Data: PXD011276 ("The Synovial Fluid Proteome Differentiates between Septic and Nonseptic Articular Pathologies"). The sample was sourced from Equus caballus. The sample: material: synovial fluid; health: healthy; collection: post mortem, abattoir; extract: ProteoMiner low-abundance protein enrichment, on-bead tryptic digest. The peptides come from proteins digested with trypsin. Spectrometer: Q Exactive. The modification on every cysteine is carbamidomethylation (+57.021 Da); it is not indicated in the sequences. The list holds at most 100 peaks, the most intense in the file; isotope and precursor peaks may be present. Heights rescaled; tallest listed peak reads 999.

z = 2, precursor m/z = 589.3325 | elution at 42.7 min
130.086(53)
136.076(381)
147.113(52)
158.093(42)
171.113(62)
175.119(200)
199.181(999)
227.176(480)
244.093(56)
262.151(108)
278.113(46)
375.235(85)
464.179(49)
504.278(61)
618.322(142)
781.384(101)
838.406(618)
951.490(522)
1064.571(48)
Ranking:
1. LLLGYNEISR: 99%
PTMs: none
Formula: C53H88N14O16
Calculated monoisotopic mass: 1176.6503 Da
Precursor error: +0.1 ppm
Intensity explained: 97%
Bonds covered: 9 of 9
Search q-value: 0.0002
Protein's organism: Equus caballus
Measured neutral mass: 1176.650 Da
Order not shown by the fragments: none
Fragment ions: 136.076 immonium Y | 158.093 y_1-NH3 | 171.113 internal-LG | 175.119 y_1 | 199.181 a_2 | 227.176 b_2 | 244.093 internal-NE | 262.151 y_2 | 278.113 internal-YN | 375.235 y_3 | 464.179 internal-GYNE | 504.278 y_4 | 618.322 y_5 | 781.384 y_6 | 838.406 y_7 | 951.490 y_8 | 1064.571 y_9